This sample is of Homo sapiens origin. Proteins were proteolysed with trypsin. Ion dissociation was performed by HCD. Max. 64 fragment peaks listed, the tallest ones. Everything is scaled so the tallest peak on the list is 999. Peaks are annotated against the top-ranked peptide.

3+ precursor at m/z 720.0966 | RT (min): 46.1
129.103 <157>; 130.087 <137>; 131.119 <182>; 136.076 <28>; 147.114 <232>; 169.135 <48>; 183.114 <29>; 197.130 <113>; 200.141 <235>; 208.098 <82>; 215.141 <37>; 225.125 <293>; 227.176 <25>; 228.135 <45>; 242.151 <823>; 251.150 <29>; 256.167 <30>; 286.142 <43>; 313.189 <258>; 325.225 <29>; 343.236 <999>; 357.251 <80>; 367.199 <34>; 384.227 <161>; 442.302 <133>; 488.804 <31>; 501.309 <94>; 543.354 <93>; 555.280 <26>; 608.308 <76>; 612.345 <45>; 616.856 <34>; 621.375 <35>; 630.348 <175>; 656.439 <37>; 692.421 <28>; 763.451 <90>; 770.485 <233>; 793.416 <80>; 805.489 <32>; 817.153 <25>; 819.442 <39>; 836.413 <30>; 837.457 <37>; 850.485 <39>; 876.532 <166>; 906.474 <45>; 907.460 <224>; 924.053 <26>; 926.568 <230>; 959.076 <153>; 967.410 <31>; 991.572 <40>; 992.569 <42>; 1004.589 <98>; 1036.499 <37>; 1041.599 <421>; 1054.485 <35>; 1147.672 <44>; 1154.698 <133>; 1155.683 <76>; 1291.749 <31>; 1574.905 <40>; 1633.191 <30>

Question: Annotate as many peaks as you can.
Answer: 147.114: y1 +K; 343.236: y3 +PV; 442.302: y4 +V; 543.354: y5 +T; 656.439: y6 +L; 770.485: y7 +N; 926.568: y9 +GV; 1041.599: y10 +D; 1154.698: y11 +I; 1291.749: y12 +H; 959.076: y18^2+; 242.151: b2 +IQ; 313.189: b3 +A; 384.227: b4 +A; 1004.589: b9; 616.856: b11^2+ +ID; 129.103: y1-H2O; 130.087: y1-NH3; 325.225: y3-H2O; 225.125: b2-NH3; 367.199: b4-NH3; 850.485: b16-NH3^2+; 169.135: internal VP-CO; 197.130: internal VP; 200.141: internal NL-CO; 215.141: internal LT; 228.135: internal NL; 251.150: internal HI; 256.167: internal AAL; 286.142: internal IDG

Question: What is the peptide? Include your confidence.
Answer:
- IQAALKLEHIDGVNLTVPVK, high

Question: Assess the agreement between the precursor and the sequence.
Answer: The mass error is +7.3 ppm, as the calculated m/z is 720.0913.

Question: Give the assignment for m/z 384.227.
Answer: Peak at m/z 384.227, assigned b4: the first 4 residues (IQAA), charge 1+.

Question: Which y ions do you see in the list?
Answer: y1, y3, y4, y5, y6, y7, y9, y10, y11, y12 and y18.

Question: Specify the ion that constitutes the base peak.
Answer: The peak at m/z 343.236 is the ion y3, which here means the last 3 residues (PVK), charge 1+.